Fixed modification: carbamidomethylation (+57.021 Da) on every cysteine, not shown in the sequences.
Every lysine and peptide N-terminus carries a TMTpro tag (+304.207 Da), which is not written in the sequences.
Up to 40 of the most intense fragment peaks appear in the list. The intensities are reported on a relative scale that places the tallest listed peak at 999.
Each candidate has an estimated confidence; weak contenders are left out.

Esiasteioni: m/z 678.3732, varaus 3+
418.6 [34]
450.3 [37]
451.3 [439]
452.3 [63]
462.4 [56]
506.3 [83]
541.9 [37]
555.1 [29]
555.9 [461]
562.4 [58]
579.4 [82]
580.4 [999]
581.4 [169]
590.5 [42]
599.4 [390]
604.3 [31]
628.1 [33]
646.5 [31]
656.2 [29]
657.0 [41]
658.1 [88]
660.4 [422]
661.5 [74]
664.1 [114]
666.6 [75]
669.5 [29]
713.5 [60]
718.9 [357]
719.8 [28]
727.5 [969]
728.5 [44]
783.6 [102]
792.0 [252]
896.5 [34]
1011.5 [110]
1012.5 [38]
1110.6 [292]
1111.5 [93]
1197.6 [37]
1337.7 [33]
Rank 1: LGEYEDVSR[+0.9840]VEK
Conf.: fairly high
Calculated mass: 2032.0974 Da
Error: +0.2 ppm
Share of listed intensity explained: 73%
Backbone bonds with an ion: 7 of 11
Source protein: Tubulin-folding cofactor B (TBCB, Q99426)
Protein's organism: Homo sapiens
Stretches of unproven order: L1-E3, Y4-E5, R9-V10
Fragment annotation: {"580.4": "y2+", "727.5": "b10++", "555.9": "b7++", "451.3": "y1+", "599.4": "b8++", "1110.6": "b7+", "792.0": "b11++", "581.4": "y2+ M+1", "1011.5": "b6+", "1111.5": "b7+ M+1", "506.3": "b6++", "452.3": "y1+ M+1", "562.4": "y2-H2O+", "462.4": "y5++", "590.5": "b8-H2O++", "1012.5": "b6+ M+1", "1197.6": "b8+", "896.5": "b5+", "1337.7": "b9-NH3+", "604.3": "b3+"}

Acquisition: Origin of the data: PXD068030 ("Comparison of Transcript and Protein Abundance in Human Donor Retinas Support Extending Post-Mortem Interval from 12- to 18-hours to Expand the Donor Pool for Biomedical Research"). The sample was obtained from Homo sapiens. Recorded for this sample: material: retina (macular punch inferior to fovea); mixed in multiplex: post-mortem interval 12 h and 18 h, 7 donors; fraction: high pH fraction 21% acetonitrile. The digestion used trypsin. The spectra come from Orbitrap Eclipse, and fragmentation was by CID. The fragment scans are low resolution (about ±0.5 m/z).